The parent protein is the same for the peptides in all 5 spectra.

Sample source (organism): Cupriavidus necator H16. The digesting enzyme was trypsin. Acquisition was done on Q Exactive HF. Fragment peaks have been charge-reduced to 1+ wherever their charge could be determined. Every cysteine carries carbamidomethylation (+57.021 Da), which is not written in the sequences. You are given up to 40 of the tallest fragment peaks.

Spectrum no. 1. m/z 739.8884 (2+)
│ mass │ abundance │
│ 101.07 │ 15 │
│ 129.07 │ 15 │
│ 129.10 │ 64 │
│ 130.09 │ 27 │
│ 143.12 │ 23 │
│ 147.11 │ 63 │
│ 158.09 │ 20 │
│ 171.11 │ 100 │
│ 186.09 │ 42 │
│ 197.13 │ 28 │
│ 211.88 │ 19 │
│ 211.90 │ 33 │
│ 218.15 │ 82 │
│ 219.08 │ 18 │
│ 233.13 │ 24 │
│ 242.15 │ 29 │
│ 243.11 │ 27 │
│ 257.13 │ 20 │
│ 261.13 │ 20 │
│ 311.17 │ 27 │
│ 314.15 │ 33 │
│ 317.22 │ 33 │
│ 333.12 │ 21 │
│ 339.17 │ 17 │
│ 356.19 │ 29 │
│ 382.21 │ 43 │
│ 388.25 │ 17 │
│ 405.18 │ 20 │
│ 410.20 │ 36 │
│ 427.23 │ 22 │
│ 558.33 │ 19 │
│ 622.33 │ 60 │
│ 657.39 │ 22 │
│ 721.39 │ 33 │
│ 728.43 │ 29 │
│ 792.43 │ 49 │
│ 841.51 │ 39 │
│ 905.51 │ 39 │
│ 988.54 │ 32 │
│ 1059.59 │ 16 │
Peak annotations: int. GA-CO 101.07; int. GA 129.07; y1-H2O 129.10; y1-NH3 130.09; a2 143.12; y1 147.11; int. AN-CO 158.09; b2 171.11; int. AN 186.09; y2 218.15; int. AM(ox) 219.08; int. M(ox)L-CO 233.13; b3 242.15; int. GAN 243.11; int. ANA 257.13; int. M(ox)L 261.13; int. GANA 314.15; y3 317.22; int. NAM(ox) 333.12; b4-NH3 339.17; b4 356.19; y4 388.25; int. AVSM(ox) 405.18; b5-NH3 410.20; b5 427.23; y6-CH4SO 558.33; y6 622.33; y7-CH4SO 657.39; y7 721.39; y8-CH4SO 728.43; y8 792.43; y9-CH4SO 841.51; y9 905.51; y11-CH4SO 1059.59
Top candidate: LGANAM(ox)LAVSM(ox)AVAK [99%]

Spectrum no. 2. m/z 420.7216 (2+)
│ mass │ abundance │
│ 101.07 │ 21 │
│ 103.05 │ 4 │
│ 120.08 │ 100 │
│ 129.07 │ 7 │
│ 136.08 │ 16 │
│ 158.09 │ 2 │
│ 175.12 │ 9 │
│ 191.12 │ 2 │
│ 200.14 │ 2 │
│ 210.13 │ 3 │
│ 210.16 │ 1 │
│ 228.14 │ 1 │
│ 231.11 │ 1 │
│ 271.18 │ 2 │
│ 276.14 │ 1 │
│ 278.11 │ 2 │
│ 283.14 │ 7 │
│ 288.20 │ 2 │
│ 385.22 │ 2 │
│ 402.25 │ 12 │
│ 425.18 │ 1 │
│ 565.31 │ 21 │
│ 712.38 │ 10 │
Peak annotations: a2 101.07; immonium F 120.08; b2 129.07; immonium Y 136.08; y1-NH3 158.09; y1 175.12; int. NL-CO 200.14; int. NL 228.14; y2-NH3 271.18; b3 276.14; int. YN 278.11; y2 288.20; y3-NH3 385.22; y3 402.25; int. FYN 425.18; y4 565.31; y5 712.38
Top candidate: GAFYNLR [99%]

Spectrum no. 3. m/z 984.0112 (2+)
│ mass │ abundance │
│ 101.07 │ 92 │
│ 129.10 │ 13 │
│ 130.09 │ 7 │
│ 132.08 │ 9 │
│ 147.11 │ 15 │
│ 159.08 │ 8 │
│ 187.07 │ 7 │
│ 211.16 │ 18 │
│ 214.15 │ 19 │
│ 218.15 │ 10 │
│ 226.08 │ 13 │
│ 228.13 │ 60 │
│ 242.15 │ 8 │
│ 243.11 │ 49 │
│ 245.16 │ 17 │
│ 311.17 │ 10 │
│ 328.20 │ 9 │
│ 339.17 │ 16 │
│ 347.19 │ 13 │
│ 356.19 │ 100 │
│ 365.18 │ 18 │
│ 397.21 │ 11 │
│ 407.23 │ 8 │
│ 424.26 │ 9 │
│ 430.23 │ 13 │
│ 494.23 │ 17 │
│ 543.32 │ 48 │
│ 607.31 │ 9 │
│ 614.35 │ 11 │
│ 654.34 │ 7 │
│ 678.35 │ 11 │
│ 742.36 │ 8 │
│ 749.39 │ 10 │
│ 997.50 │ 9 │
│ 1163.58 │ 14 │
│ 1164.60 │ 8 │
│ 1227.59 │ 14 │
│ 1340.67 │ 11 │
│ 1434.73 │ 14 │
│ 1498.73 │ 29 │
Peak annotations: immonium Q 101.07; y1-H2O 129.10; y1-NH3 130.09; y1 147.11; int. GT 159.08; int. QI-CO 214.15; y2 218.15; b2 228.13; int. QI 242.15; int. NQ 243.11; a3 328.20; b3-NH3 339.17; b3 356.19; y3 365.18; y4-CH4SO 430.23; y4 494.23; y5-CH4SO 543.32; y5 607.31; y6-CH4SO 614.35; y6 678.35; y7 749.39; y9 997.50; y11 1227.59; y12 1340.67; y14 1498.73
Top candidate: INQIGTLTETFAAIEM(ox)AK [99%]

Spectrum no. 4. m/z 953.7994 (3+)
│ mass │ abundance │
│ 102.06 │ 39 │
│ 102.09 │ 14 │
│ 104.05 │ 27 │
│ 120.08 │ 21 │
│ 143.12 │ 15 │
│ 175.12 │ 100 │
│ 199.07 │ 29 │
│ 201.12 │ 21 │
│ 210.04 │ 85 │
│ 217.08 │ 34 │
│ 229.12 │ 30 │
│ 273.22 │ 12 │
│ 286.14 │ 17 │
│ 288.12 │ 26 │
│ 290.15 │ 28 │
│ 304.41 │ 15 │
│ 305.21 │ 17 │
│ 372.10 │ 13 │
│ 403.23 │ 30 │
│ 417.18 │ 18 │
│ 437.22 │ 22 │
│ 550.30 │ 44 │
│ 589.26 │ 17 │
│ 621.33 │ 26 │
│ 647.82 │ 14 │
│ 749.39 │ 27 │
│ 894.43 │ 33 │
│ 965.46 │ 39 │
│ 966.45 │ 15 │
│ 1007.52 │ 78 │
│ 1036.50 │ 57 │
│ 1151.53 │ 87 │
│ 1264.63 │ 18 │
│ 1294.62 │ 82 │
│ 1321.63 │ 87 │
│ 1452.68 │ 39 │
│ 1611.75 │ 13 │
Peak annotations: immonium E 102.06; immonium M 104.05; immonium F 120.08; a2 143.12; y1 175.12; int. SE-H2O 199.07; int. IS 201.12; int. SE 217.08; int. VE 229.12; int. GLD 286.14; int. SEA 288.12; y2 290.15; y3 403.23; int. MGLD 417.18; b4 437.22; b5 550.30; y5 621.33; b12++ 647.82; y6 749.39; b8 894.43; y8 965.46; b9 1007.52; y9 1036.50; y10 1151.53; y11 1264.63; b12 1294.62; y12 1321.63; y13 1452.68
Top candidate: AVEHINTEISEAIMGLDASEQAFLDR [99%]

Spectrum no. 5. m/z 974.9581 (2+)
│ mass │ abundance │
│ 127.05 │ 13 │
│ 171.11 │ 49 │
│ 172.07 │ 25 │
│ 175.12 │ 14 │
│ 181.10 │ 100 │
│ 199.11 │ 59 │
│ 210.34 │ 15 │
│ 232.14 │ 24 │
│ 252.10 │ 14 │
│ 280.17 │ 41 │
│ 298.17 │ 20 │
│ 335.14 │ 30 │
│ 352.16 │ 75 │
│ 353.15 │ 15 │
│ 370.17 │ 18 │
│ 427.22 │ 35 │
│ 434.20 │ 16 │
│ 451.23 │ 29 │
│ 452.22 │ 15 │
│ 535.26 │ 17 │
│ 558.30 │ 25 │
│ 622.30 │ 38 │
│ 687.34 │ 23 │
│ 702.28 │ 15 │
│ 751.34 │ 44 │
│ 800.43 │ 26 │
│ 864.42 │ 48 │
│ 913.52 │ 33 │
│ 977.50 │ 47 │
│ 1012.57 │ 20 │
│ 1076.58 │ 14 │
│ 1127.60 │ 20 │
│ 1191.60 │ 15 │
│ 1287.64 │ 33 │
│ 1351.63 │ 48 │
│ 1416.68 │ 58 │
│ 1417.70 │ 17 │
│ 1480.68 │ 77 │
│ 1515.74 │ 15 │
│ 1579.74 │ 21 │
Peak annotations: int. PT-CO 171.11; b2 172.07; y1 175.12; int. PT-H2O 181.10; int. PT 199.11; y2 232.14; b3-NH3 252.10; int. PTV-H2O 280.17; int. PTV 298.17; b4-H2O 352.16; b4-NH3 353.15; b4 370.17; int. PTVE 427.22; b5-H2O 451.23; b5-NH3 452.22; y5 535.26; y6-CH4SO 558.30; y6 622.30; y7-CH4SO 687.34; int. PTVECD 702.28; y7 751.34; y8-CH4SO 800.43; y8 864.42; y9-CH4SO 913.52; y9 977.50; y10 1076.58; y11 1191.60; y12-CH4SO 1287.64; y12 1351.63; y13-CH4SO 1416.68; y13 1480.68; y14-CH4SO 1515.74; y14 1579.74
Top candidate: GNPTVECDVLLESGVM(ox)GR [99%]

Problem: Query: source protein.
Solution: Enolase (eno, Q0KCE2).

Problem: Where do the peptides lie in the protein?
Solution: GNPTVECDVLLESGVMGR (17-34), AVEHINTEISEAIMGLDASEQAFLDR (67-92), LGANAMLAVSMAVAK (106-120), INQIGTLTETFAAIEMAK (340-357), GAFYNLR (423-429).

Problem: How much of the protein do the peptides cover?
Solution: 84 of 429 residues covered (20%).